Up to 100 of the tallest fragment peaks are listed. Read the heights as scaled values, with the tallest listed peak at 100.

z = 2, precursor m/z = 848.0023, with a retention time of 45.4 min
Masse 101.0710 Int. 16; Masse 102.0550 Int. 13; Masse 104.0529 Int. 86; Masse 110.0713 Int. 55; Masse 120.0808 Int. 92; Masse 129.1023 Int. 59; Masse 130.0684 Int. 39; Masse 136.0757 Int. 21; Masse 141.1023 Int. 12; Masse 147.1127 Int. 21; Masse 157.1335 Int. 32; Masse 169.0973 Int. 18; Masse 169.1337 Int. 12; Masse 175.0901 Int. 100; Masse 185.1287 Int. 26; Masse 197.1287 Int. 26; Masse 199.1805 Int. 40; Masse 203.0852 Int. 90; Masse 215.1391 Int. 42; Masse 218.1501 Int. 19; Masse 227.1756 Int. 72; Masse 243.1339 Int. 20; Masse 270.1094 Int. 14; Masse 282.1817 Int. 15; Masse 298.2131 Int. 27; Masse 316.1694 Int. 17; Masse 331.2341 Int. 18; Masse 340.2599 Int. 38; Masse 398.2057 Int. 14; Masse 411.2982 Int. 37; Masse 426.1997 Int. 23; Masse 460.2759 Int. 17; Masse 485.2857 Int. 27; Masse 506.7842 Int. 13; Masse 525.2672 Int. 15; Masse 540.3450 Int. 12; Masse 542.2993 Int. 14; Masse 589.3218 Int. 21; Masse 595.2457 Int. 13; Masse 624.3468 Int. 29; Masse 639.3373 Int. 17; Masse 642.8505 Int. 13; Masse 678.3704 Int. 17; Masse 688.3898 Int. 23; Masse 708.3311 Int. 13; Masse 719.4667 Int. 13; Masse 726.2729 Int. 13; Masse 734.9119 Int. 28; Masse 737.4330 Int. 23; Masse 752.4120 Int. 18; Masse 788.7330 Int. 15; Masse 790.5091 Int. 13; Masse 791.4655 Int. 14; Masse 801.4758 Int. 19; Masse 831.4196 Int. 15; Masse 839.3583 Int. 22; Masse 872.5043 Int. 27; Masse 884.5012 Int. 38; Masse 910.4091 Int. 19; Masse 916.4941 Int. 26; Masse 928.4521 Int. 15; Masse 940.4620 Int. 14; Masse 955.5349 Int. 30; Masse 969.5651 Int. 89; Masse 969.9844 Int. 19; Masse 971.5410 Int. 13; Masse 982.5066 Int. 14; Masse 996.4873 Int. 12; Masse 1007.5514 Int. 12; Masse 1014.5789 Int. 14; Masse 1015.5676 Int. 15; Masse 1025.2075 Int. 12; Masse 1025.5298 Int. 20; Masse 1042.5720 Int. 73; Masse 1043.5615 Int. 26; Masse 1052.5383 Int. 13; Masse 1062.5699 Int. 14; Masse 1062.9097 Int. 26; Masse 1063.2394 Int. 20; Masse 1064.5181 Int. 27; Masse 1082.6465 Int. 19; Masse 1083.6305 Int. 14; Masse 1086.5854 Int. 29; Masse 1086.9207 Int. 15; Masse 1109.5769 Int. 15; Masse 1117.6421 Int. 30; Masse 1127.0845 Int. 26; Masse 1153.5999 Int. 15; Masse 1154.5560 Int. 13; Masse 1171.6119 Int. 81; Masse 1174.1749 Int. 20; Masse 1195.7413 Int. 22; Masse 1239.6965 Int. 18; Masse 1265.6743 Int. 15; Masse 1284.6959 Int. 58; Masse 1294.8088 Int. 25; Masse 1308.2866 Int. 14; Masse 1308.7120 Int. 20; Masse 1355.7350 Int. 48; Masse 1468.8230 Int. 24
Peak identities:
Imm-E 102.0550
Imm-F 120.0808
y1-H2O 129.1023
Imm-Y 136.0757
y1 147.1127
a2 199.1805
b2 227.1756
int. LLA 298.2131
b3 340.2599
b4 411.2982
y5 624.3468
y11^2+ 642.8505
y12^2+ 678.3704
y13^2+ 734.9119
y6 737.4330
y7 884.5012
y8 955.5349
y9 1042.5720
y10-H2O 1153.5999
y10 1171.6119
y11 1284.6959
y12 1355.7350
y13 1468.8230
Suggested sequence: ILLALESAFLSAYRK
ID confidence: 0.90
Molecular formula: C80H131N19O21
Monoisotopic mass: 1693.9767 Da
Precursor mass error: +7.9 ppm
Intensity explained: 34%
Cleavages seen: 10 of 14
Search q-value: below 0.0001
Protein's organism: Akkermansia muciniphila

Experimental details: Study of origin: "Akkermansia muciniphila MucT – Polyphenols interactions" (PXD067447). Taxon: Akkermansia muciniphila ATCC BAA-835. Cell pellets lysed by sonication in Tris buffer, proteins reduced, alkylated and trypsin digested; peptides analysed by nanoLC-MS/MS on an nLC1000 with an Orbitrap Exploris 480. Experimental condition: strain: MucT (ATCC BAA-835); material: cells; medium: basal medium; treatment: vehicle control; time: 21 h. Cleaved with trypsin. Fragmentation by HCD; spectra measured on Orbitrap Exploris 480.